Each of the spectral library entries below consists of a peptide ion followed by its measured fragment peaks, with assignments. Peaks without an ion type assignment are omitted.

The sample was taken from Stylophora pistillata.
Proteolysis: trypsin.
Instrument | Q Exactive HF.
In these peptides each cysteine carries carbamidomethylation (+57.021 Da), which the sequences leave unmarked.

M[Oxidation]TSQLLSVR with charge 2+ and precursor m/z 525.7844
m/z 101.071 intensidad 8 (imm. Q)
m/z 112.087 intensidad 8 (imm. R-NH3)
m/z 158.092 intensidad 9 (y1-NH3)
m/z 173.128 intensidad 12 (int LS-CO)
m/z 175.119 intensidad 52 (y1)
m/z 185.092 intensidad 11 (b2-CH4SO)
m/z 187.107 intensidad 5 (int SV)
m/z 201.123 intensidad 10 (int LS)
m/z 216.097 intensidad 11 (int SQ)
m/z 221.095 intensidad 26 (a2)
m/z 231.079 intensidad 6 (b2-H2O)
m/z 242.149 intensidad 10 (int QL)
m/z 249.090 intensidad 45 (b2)
m/z 274.186 intensidad 12 (y2)
m/z 361.218 intensidad 53 (y3)
m/z 443.261 intensidad 12 (y8-H2O++)
m/z 474.302 intensidad 63 (y4)
m/z 587.386 intensidad 58 (y5)
m/z 698.419 intensidad 8 (y6-NH3)
m/z 715.444 intensidad 44 (y6)
m/z 784.463 intensidad 8 (y7-H2O)
m/z 785.456 intensidad 7 (y7-NH3)
m/z 802.475 intensidad 100 (y7)
m/z 903.523 intensidad 25 (y8)
Estimated probability: 99%

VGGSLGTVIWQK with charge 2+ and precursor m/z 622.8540
m/z 101.072 intensidad 11 (imm. Q)
m/z 129.102 intensidad 100 (a2)
m/z 130.087 intensidad 18 (y1-NH3)
m/z 147.113 intensidad 31 (y1)
m/z 157.097 intensidad 38 (b2)
m/z 173.129 intensidad 17 (int SL-CO)
m/z 201.123 intensidad 12 (int SL)
m/z 202.082 intensidad 11 (int GGS)
m/z 214.119 intensidad 13 (b3)
m/z 258.145 intensidad 24 (y2-NH3)
m/z 275.172 intensidad 18 (y2)
m/z 283.141 intensidad 15 (b4-H2O)
m/z 301.151 intensidad 19 (b4)
m/z 315.146 intensidad 10 (int WQ)
m/z 315.167 intensidad 17 (int GGSL)
m/z 396.226 intensidad 10 (b5-H2O)
m/z 461.250 intensidad 52 (y3)
m/z 557.308 intensidad 12 (y4-NH3)
m/z 574.335 intensidad 27 (y4)
m/z 673.403 intensidad 18 (y5)
m/z 774.451 intensidad 13 (y6)
m/z 813.464 intensidad 10 (y7-H2O)
m/z 831.472 intensidad 99 (y7)
m/z 944.554 intensidad 22 (y8)
m/z 1088.612 intensidad 15 (y10)
m/z 1145.633 intensidad 38 (y11)
Estimated probability: 99%